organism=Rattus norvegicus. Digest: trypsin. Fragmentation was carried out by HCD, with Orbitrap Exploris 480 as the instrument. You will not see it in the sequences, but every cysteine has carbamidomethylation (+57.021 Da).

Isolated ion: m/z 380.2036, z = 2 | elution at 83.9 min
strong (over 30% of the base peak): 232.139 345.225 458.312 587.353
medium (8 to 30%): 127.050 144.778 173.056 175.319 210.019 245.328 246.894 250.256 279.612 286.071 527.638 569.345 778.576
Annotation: {"232.139": "y2", "345.225": "y3", "458.312": "y4", "587.353": "y5", "173.056": "b2", "569.345": "y5-H2O"}
Call: GDELLGR
ID confidence: 98%
Modifications: none
Monoisotopic mass: 758.3923 Da
Share of listed intensity explained: 67%
Bond coverage: 4 of 6
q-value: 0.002
Precursor neutral mass: 758.393 Da